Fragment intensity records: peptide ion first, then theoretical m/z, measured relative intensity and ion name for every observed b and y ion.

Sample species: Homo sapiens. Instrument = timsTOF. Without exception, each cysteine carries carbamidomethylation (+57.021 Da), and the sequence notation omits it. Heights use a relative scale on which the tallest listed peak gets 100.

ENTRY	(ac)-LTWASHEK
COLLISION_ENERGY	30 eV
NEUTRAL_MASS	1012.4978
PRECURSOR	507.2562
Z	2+
# ProductMz, I, ion
867.400, 8, b(7)
858.410, 52, y(7)
757.363, 100, y(6)
738.357, 6, b(6)
601.298, 15, b(5)
571.283, 88, y(5)
514.266, 11, b(4)
500.246, 21, y(4)
443.229, 14, b(3)
413.214, 35, y(3)
276.155, 9, y(2)
257.150, 12, b(2)

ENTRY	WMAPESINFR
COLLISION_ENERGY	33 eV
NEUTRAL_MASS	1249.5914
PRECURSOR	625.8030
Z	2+
# ProductMz, I, ion
1064.519, 14, y(9)
933.479, 80, y(8)
862.442, 100, y(7)
815.376, 12, b(7)
765.389, 13, y(6)
702.292, 18, b(6)
636.346, 30, y(5)
549.314, 14, y(4)
436.230, 16, y(3)
389.164, 50, b(3)
322.187, 18, y(2)
318.127, 57, b(2)

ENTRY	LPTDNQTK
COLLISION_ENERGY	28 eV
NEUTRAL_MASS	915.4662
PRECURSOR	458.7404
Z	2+
# ProductMz, I, ion
803.389, 75, y(7)
706.337, 100, y(6)
669.320, 13, b(6)
605.289, 33, y(5)
541.262, 17, b(5)
490.262, 16, y(4)
427.219, 14, b(4)
376.219, 14, y(3)
248.160, 11, y(2)

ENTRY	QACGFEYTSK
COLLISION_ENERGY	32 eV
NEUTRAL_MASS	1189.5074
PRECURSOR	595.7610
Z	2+
# ProductMz, I, ion
1062.456, 40, y(9)
991.419, 35, y(8)
856.329, 56, b(7)
831.388, 93, y(7)
774.367, 76, y(6)
627.298, 42, y(5)
564.224, 54, b(5)
498.256, 54, y(4)
335.193, 31, y(3)
234.145, 100, y(2)

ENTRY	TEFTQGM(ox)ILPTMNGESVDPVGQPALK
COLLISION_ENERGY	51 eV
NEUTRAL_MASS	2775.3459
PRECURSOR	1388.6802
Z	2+
# ProductMz, I, ion
1110.615, 84, y(11)
1037.497, 100, b(9)
924.515, 35, y(9)
809.488, 65, y(8)
613.367, 87, y(6)
607.272, 77, b(5)
428.287, 85, y(4)

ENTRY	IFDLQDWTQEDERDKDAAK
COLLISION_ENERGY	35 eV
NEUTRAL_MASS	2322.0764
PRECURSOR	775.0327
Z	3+
# ProductMz, I, ion
1405.655, 8, y(12)
1147.542, 17, b(9)
1105.503, 57, y(18)++
1088.993, 14, b(18)++
1047.506, 21, y(9)
1031.969, 100, y(17)++
974.456, 30, y(16)++
932.480, 12, y(8)
918.436, 10, b(7)
917.914, 72, y(15)++
853.884, 18, y(14)++
796.371, 27, y(13)++
732.356, 17, b(6)
703.331, 15, y(12)++
652.807, 38, y(11)++
647.336, 16, y(6)
617.329, 14, b(5)
588.778, 25, y(10)++
532.309, 14, y(5)
489.271, 25, b(4)
466.743, 31, y(8)++
404.214, 20, y(4)
376.187, 60, b(3)
289.187, 27, y(3)
261.160, 49, b(2)